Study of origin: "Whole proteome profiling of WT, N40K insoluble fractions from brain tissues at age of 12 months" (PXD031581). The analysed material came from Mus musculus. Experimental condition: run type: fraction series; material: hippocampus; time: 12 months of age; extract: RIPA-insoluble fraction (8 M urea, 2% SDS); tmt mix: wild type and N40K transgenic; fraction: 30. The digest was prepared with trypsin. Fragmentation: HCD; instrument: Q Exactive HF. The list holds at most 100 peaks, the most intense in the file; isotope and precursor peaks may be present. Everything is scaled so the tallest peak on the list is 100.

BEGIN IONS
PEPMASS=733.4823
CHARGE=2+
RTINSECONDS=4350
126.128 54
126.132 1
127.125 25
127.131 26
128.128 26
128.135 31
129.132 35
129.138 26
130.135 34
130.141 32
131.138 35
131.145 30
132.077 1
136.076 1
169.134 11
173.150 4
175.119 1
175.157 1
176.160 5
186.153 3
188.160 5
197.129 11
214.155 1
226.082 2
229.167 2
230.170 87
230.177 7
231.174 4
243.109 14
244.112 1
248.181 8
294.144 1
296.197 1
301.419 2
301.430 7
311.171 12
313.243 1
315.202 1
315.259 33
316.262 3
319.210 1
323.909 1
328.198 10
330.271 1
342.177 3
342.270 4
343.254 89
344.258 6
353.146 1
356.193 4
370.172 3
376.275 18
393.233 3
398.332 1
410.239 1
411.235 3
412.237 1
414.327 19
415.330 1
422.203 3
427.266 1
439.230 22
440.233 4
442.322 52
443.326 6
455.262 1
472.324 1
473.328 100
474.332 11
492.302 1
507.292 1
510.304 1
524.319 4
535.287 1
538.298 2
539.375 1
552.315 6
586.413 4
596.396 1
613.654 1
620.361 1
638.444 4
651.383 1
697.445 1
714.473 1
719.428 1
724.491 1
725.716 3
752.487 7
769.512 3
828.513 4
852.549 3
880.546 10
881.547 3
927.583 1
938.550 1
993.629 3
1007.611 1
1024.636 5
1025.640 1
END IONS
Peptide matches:
1. (+229.16)-LVPVNQIPK(+229.16), 99%
Chemical formula: C63[13C]8H122N14[15N]2O16 | Calculated monoisotopic mass: 1464.9434 Da | Precursor error: +4.5 ppm | Explained intensity: 89% | Bonds covered: 8 of 8 | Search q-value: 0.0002 | Source protein: von Willebrand factor A domain-containing protein 8 (Vwa8, Q8CC88) | Organism: Mus musculus | Neutral mass: 1464.950 Da | Residues the ladder does not order: none
Interpreted peaks:
y_2	473.33
b_1	343.25
whole tag	230.17
reporter ion	126.13
b_2	442.32
reporter ion	129.13
reporter ion	131.14
reporter ion	130.14
a_1	315.26
reporter ion	130.14
reporter ion	128.14
reporter ion	131.15
reporter ion	128.13
reporter ion	129.14
reporter ion	127.13
reporter ion	127.13
int(PVNQ)	439.23
a_2	414.33
y_1	376.28
int(NQ)	243.11
int(PVN)	311.17
y_2 isotope	474.33
int(VP-CO)	169.13
int(VP)	197.13
b_6	880.55
b_5	752.49
b_1 isotope	344.26
b_2 isotope	443.33
int(PVNQI)	552.32
y_7	1024.64
y_3	586.41
b_4	638.44
whole tag isotope	231.17
int(NQI)	356.19
int(PVNQ) isotope	440.23
y_5	828.51
a_6	852.55
b_7	993.63
int(VNQ)	342.18
a_1 isotope	316.26
b_6 isotope	881.55
y_7 isotope	1025.64
y_4	714.47
int(VPVN)	410.24
y_4-NH3	697.45
a_2 isotope	415.33
a_5	724.49
y_7-NH3	1007.61
y_6	927.58
int(VNQI)	455.26
int(NQ) isotope	244.11
reporter ion	126.13
int(VPV)	296.20
b_3	539.38